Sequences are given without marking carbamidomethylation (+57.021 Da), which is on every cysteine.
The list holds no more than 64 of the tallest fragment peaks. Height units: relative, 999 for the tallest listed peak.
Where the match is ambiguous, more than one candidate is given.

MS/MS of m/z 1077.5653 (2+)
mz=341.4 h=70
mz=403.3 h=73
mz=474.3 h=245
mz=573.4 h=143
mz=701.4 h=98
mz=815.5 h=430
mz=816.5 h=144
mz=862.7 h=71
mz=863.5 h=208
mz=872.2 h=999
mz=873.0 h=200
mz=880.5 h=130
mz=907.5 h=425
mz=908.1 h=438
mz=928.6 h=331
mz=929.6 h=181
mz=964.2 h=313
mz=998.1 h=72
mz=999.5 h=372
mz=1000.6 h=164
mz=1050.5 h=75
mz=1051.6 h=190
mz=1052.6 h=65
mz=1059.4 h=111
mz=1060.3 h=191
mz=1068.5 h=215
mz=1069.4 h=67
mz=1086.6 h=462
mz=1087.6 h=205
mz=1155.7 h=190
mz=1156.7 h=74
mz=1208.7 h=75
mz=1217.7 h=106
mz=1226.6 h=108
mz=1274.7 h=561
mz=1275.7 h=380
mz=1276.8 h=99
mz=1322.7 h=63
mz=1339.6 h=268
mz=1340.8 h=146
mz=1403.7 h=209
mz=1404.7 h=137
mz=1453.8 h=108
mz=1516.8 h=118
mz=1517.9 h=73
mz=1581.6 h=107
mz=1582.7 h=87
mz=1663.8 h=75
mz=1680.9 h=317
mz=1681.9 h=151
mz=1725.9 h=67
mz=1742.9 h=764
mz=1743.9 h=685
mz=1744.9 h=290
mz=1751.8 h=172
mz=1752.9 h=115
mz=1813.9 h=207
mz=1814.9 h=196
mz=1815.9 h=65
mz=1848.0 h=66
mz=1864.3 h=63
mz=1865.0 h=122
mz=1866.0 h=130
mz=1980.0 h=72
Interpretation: NIIAPELEGMSALNQVAIDR
Certainty: near certain, 99%
Modified residues: none | Elemental formula: C92H156N26O31S | Calculated monoisotopic mass: 2153.1151 Da | Mass error: +0.5 ppm | Intensity explained: 84% | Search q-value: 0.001 | Protein: Enolase (eno, O51312) | Organism: Borreliella burgdorferi | Neutral mass: 2153.116 Da | Order taken from the database: N1-I2, P5-E6
Peak assignments:
m/z 403.3: y3
m/z 474.3: y4
m/z 573.4: y5
m/z 701.4: y6
m/z 815.5: y7
m/z 816.5: y7 iso1
m/z 863.5: b8-NH3
m/z 872.2: y16++
m/z 880.5: b8
m/z 907.5: y17++
m/z 928.6: y8
m/z 929.6: y8 iso1
m/z 964.2: y18++
m/z 999.5: y9
m/z 1000.6: y9 iso1
m/z 1050.5: b10-H2O
m/z 1051.6: b10-NH3
m/z 1052.6: b10-NH3 iso1
m/z 1086.6: y10
m/z 1087.6: y10 iso1
m/z 1155.7: b11
m/z 1156.7: b11 iso1
m/z 1208.7: b12-H2O
m/z 1217.7: y11
m/z 1226.6: b12
m/z 1274.7: y12
m/z 1275.7: y12 iso1
m/z 1322.7: b13-NH3
m/z 1339.6: b13
m/z 1340.8: b13 iso1
m/z 1403.7: y13
m/z 1404.7: y13 iso1
m/z 1453.8: b14
m/z 1516.8: y14
m/z 1517.9: y14 iso1
m/z 1663.8: b16-NH3
m/z 1680.9: b16
m/z 1681.9: b16 iso1
m/z 1725.9: y16-NH3
m/z 1742.9: y16
m/z 1743.9: y16 iso1
m/z 1751.8: b17
m/z 1752.9: b17 iso1
m/z 1813.9: y17
m/z 1814.9: y17 iso1
m/z 1848.0: b18-NH3
m/z 1865.0: b18
m/z 1866.0: b18 iso1
m/z 1980.0: b19

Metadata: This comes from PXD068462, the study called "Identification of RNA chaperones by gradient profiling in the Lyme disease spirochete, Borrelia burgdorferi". This sample is of Borreliella burgdorferi origin. The sample: run type: fraction series; strain: B31-5A4; material: cell lysate; medium: BSK-II medium; extract: glycerol gradient 10-40% fraction; fraction: fraction 5. Enzyme used for proteolysis: trypsin. MS/MS on LTQ Orbitrap Velos, fragmentation by CID. MS2 resolution: low (0.5 m/z tolerance).